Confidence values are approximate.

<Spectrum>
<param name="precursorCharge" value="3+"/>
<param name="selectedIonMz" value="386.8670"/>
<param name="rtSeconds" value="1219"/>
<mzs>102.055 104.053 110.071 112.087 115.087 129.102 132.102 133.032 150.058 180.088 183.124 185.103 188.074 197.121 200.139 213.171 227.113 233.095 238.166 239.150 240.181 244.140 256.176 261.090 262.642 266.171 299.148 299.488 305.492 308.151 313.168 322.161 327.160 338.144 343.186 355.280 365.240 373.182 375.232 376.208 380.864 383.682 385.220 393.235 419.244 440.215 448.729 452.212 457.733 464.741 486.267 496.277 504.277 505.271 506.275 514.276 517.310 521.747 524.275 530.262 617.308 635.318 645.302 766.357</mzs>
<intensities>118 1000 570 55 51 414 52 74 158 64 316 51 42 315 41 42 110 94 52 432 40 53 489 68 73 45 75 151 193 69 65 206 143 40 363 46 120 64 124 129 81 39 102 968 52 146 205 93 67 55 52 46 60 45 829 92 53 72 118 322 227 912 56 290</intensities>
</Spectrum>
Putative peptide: VRHMESRIM
Match confidence: secure, 99%
Explained intensity: 73%
Bond coverage: 8 of 8
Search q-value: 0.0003
Annotation:
immonium E	102.055
immonium M	104.053
immonium H	110.071
immonium R-17	112.087
y1	150.058
b3^2	197.121
internal ME-28	233.095
b2-18	238.166
b2-17	239.150
internal SR	244.140
b2	256.176
internal ME	261.090
b4^2	262.642
b5^2	327.160
a3	365.240
internal ESR	373.182
b3-17	376.208
p-18^3	380.864
y6^2	383.682
b3	393.235
y3	419.244
b7-17^2	440.215
b7^2	448.729
y7^2	452.212
internal ESRI	486.267
a4	496.277
b8^2	505.271
y4	506.275
y8-17^2	521.747
b4	524.275
y8^2	530.262
y5-18	617.308
y5	635.318
y6	766.357

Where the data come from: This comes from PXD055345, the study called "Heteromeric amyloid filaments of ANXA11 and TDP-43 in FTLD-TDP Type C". The specimen is from Homo sapiens. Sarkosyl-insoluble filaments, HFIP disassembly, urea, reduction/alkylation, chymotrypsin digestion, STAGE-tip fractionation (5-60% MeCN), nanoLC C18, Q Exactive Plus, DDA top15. Sample conditions: material: prefrontal cortex, sarkosyl-insoluble filament extract; clinical group: FTLD-TDP type C; extract: sarkosyl-insoluble, chymotrypsin digest; fraction: 3. Proteins were subjected to digestion with chymotrypsin. Fragmentation: HCD; instrument: Q Exactive Plus.